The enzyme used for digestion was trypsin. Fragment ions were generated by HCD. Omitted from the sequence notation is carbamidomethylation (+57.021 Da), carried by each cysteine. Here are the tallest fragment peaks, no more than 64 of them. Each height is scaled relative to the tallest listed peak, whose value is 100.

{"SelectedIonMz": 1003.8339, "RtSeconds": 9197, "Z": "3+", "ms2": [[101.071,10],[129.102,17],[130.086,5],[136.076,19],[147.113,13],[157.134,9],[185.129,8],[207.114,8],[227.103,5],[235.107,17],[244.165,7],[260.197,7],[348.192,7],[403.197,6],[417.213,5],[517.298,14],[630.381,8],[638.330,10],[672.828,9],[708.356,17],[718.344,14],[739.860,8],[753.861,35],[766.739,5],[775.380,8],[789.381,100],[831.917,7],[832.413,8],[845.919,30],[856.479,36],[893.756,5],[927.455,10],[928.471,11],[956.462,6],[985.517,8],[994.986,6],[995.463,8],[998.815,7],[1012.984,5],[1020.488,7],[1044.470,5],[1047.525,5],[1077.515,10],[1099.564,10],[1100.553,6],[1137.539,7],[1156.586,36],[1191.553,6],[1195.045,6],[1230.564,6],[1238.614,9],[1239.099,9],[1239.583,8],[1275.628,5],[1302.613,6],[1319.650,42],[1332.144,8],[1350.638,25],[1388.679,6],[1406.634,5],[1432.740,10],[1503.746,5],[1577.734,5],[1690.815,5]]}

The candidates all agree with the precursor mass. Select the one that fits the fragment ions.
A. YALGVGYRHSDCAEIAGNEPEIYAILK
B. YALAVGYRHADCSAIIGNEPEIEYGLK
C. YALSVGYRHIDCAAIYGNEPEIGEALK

YALSVGYRHIDCAAIYGNEPEIGEALK, listed as C. b and y ion matches: 4 for A, 4 for B and 25 for C.

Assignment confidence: 99%
Fragment annotation: y1-H2O 129.10, y1-NH3 130.09, imm(Y) 136.08, y1 147.11, int AL-CO 157.13, int AL 185.13, a2 207.11, int EP 227.10, b2 235.11, y2 260.20, b3 348.19, b4-H2O 417.21, y5 517.30, y6 630.38, b11++ 638.33, y13-NH3++ 708.36, b12++ 718.34, b13++ 753.86, b14++ 789.38, b15++ 845.92, y8 856.48, b16++ 927.46, y9 985.52, b18++ 1012.98, b9 1047.53, b19++ 1077.52, y10 1099.56, y11 1156.59, y22++ 1238.61, y12-NH3 1302.61, y12 1319.65, y13 1432.74, y14 1503.75, b14 1577.73, b15 1690.82